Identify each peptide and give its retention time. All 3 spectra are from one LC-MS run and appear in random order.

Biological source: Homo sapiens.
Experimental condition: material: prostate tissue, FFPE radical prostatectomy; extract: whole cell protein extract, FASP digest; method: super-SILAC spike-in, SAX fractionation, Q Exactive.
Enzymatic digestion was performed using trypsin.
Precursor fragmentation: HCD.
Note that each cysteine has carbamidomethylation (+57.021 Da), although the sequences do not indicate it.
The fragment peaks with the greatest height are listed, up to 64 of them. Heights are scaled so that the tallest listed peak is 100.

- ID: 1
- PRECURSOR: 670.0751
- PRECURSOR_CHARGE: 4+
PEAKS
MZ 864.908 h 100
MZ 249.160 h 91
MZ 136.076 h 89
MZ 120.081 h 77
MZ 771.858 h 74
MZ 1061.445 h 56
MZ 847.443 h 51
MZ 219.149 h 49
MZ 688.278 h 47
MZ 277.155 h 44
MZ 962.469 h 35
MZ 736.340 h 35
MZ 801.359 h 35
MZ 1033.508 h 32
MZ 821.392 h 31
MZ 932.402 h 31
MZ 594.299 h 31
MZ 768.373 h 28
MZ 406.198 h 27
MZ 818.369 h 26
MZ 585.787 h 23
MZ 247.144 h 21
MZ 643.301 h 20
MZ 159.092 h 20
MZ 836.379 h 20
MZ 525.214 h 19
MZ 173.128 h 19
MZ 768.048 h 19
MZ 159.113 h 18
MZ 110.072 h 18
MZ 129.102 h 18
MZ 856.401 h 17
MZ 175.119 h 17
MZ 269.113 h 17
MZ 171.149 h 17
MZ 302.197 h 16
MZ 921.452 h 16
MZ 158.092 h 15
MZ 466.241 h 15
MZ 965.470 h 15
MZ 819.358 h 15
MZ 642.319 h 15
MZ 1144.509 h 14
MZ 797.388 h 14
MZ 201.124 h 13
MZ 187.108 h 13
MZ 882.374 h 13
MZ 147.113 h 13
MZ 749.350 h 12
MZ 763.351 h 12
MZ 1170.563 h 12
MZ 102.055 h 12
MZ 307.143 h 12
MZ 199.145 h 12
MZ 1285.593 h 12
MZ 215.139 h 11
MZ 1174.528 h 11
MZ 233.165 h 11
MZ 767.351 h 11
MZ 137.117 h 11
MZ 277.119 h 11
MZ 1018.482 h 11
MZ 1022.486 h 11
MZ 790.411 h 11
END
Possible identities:
1. VFGETTNSLSVAWDHADGPVQQYR (high)
Ions assigned:
102.055: E immonium
110.072: H immonium
120.081: F immonium
136.076: Y immonium
158.092: y1-NH3
159.092: W immonium
159.113: SV-CO internal
173.128: SL-CO internal
175.119: y1
187.108: SV internal
201.124: SL internal
219.149: a2
247.144: b2
466.241: y3
585.787: y10++
594.299: y4
643.301: y11++
736.340: y12++
749.350: b7
763.351: y13-NH3++
771.858: y13++
818.369: b8-H2O
819.358: b8-NH3
821.392: y14++
836.379: b8
847.443: y7
856.401: y15-NH3++
864.908: y15++
921.452: y16++
962.469: y8
1018.482: b10-H2O
1033.508: y9
1170.563: y10
1285.593: y11
Retention time: 127.1 min

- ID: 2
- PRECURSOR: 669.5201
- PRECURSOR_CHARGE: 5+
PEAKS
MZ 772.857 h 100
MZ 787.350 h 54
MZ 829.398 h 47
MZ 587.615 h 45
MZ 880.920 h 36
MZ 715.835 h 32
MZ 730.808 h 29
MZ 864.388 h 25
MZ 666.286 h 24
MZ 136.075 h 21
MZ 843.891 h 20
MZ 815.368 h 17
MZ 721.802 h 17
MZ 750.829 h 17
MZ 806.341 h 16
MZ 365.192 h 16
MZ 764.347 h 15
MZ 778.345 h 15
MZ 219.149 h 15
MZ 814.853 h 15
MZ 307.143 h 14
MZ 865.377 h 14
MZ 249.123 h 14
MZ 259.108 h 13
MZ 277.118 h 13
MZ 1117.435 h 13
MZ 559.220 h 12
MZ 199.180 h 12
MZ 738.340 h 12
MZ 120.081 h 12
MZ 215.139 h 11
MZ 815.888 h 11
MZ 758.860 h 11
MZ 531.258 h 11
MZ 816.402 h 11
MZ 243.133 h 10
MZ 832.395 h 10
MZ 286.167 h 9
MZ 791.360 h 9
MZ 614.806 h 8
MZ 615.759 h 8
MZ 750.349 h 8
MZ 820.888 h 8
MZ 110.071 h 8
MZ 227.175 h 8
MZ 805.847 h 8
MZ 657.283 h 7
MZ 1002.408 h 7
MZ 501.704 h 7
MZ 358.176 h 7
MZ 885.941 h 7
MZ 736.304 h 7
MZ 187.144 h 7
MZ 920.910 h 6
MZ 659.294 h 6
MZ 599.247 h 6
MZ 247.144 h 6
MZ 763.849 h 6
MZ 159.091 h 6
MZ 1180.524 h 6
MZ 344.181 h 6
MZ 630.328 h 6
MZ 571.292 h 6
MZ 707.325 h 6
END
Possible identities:
1. LNHPVTHVDQSSDNIIIETLN[Deamidated]HEHYECK (high)
Ions assigned:
110.071: H immonium
136.075: Y immonium
187.144: TL-CO internal
199.180: II-CO internal
215.139: TL internal
227.175: II internal
243.133: IE internal
307.143: y2
344.181: IET internal
365.192: b3
501.704: y7++
559.220: y8++
571.292: b10++
599.247: y4
614.806: b11++
615.759: y9++
657.283: y10-H2O++
666.286: y10++
707.325: b13-NH3++
715.835: b13++
721.802: y11-H2O++
730.808: y11++
736.304: y5
763.849: b14-H2O++
764.347: b14-NH3++
772.857: b14++
778.345: y12-H2O++
787.350: y12++
820.888: b15-NH3++
829.398: b15++
843.891: y13++
885.941: b16++
1002.408: y7
1117.435: y8
Retention time: 101.8 min

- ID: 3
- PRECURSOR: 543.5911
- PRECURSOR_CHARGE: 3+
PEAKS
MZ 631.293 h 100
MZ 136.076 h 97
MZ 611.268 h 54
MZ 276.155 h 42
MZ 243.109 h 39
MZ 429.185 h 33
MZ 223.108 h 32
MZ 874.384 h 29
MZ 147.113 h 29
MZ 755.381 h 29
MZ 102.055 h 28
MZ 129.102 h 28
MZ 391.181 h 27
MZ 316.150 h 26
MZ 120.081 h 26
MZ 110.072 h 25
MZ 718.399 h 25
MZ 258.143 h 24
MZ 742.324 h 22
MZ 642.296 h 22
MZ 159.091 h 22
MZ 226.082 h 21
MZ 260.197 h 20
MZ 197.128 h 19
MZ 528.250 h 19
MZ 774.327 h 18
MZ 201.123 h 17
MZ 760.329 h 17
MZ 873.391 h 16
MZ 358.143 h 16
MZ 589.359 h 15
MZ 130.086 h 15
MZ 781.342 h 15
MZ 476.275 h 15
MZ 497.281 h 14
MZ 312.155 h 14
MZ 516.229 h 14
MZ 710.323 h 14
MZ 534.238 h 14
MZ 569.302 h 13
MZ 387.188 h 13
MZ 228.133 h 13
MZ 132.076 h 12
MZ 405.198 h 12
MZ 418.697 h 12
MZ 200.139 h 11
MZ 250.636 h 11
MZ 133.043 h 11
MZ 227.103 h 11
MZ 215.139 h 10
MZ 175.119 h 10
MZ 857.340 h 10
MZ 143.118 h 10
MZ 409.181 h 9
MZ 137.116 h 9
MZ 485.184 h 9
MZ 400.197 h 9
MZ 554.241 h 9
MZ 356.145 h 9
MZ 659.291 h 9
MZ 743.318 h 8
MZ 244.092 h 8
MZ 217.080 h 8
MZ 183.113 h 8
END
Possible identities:
1. NQWVNLNEPEEEK (high)
Ions assigned:
102.055: E immonium
129.102: y1-H2O
130.086: y1-NH3
147.113: y1
159.091: W immonium
200.139: NL-CO internal
226.082: b2-NH3
227.103: EP internal
228.133: NL internal
243.109: b2
244.092: NE internal
258.143: y2-H2O
276.155: y2
316.150: y5++
356.145: EPE internal
387.188: y3-H2O
400.197: WVN internal
405.198: y3
429.185: b3
485.184: EPEE internal
516.229: y4-H2O
528.250: b4
534.238: y4
631.293: y5
642.296: b5
742.324: y6-H2O
743.318: y6-NH3
755.381: b6
760.329: y6
857.340: y7-NH3
874.384: y7
Retention time: 94.4 min